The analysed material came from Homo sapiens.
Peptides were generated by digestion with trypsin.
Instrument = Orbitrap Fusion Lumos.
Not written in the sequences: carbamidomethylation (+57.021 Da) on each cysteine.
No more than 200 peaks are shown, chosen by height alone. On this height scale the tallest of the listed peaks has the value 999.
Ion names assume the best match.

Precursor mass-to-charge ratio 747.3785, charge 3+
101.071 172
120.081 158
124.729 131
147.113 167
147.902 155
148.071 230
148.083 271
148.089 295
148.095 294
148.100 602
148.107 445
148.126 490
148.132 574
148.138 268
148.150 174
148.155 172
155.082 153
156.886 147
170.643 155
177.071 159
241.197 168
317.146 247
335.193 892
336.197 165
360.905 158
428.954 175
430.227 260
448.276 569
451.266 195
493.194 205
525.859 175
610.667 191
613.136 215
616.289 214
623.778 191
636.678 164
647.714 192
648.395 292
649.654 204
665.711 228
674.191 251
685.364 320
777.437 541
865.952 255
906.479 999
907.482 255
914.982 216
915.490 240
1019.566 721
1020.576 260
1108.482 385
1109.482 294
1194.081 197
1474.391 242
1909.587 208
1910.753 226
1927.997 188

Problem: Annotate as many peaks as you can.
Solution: 101.071 -> imm. Q; 120.081 -> imm. F; 147.113 -> y1; 317.146 -> b3; 335.193 -> y3; 336.197 -> y3 iso1; 430.227 -> b4; 448.276 -> y4; 493.194 -> int. ESFE; 616.289 -> b6; 648.395 -> y6; 777.437 -> y7; 906.479 -> y8; 907.482 -> y8 iso1; 1019.566 -> y9; 1020.576 -> y9 iso1; 1108.482 -> b10; 1109.482 -> b10 iso1

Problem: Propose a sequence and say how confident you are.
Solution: TSQIGESFEEILEETVISTK (prob. 0.99)